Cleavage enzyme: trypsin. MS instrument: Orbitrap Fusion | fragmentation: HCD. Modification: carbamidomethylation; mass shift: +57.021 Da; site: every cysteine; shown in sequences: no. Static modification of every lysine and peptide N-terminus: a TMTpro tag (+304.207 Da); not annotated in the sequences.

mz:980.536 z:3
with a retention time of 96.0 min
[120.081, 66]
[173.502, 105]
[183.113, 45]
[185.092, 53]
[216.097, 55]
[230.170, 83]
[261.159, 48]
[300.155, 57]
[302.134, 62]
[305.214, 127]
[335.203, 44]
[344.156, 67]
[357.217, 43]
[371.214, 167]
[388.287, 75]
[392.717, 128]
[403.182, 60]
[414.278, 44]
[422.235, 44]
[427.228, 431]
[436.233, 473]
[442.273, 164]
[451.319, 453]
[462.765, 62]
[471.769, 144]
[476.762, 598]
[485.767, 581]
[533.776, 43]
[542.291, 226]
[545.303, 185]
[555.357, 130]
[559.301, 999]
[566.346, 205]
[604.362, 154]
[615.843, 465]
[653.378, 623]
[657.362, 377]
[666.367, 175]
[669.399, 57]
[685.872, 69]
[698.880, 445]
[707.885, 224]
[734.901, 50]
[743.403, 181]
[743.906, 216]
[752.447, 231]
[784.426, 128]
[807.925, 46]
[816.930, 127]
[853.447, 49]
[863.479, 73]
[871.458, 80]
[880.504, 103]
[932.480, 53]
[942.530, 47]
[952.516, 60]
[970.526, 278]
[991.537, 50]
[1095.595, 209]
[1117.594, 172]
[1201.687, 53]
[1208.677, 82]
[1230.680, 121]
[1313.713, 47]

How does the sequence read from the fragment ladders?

Precursor: m/z 980.536; charge: 3+; neutral mass: 2938.586 Da.

y ladder, starting at 19.018 for water plus a proton, read from the C-terminus:
y1 451.319: +432.301 = K(+304.21)
y2 566.346: +115.027 = D
y3 653.378: +87.032 = S
y4 752.447: +99.069 = V
y5 880.504: +128.057 = Q
y7 1095.595: +215.091 = a gap, perhaps N + T, or Q + S
y8 1208.677: +113.082 = L/I
Interval from the last y ion to the full peptide (MH+): 1730.92 = a gap, not read here

b ladder as read from the N-terminus, with a proton (1.007) as the base:
b1 442.273: +441.266 = H with the terminal +304.21
b2 555.357: +113.084 = L/I
b3 669.399: +114.042 = N
b4 784.426: +115.027 = D
b5 871.458: +87.032 = S
b6 970.526: +99.068 = V
b7 1117.594: +147.068 = F
b8 1230.680: +113.086 = L/I

The complement of y 1208.677 lies 501.24 from b 1230.680: a gap, not read here

These steps get as far as HLNDSVFL<gap 501.24>L<gap 215.091>QVSDK, leaving the gaps open. Any L could be I.

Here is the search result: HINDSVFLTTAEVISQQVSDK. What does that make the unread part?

TTAEV weighs 501.243, for the gap of 501.24.
SQ weighs 215.091, for the gap of 215.091.
Total: 2938.590 Da calculated, 2938.586 Da from the precursor.

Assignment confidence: secure, 99%
Identified fragments: 559.30 (b(7) 2+) | 653.38 (y(3)) | 476.76 (b(6)-H2O 2+) | 485.77 (b(6) 2+) | 436.23 (b(5) 2+) | 615.84 (b(8) 2+) | 451.32 (y(1)) | 427.23 (b(5)-H2O 2+) | 657.36 (b(9)-H2O 2+) | 970.53 (b(6)) | 752.45 (y(4)) | 707.89 (b(10)-H2O 2+) | 743.91 (b(11)-H2O 2+ isotope) | 1095.60 (y(7)) | 566.35 (y(2)) | 743.40 (b(11)-H2O 2+) | 666.37 (b(9) 2+) | 1117.59 (b(7)) | 442.27 (b(1)) | 555.36 (b(2)) | 392.72 (b(4) 2+) | 784.43 (b(4)) | 816.93 (b(12) 2+) | 305.21 (tag ion) | 1230.68 (b(8)) | 880.50 (y(5)) | 1208.68 (y(8)) | 871.46 (b(5)) | 863.48 (y(5)-NH3) | 344.16 (internal SQQ) | 120.08 (imm. F) | 302.13 (internal DSV) | 403.18 (internal TTAE) | 952.52 (b(6)-H2O) | 300.16 (internal AEV) | 669.40 (b(3)) | 216.10 (internal SQ) | 991.54 (y(6)-NH3) | 853.45 (b(5)-H2O) | 261.16 (internal FL) | 942.53 (a(6)) | 1313.71 (b(9)-H2O) | 807.93 (b(12)-H2O 2+) | 414.28 (a(1)) | 335.20 (b(3) 2+)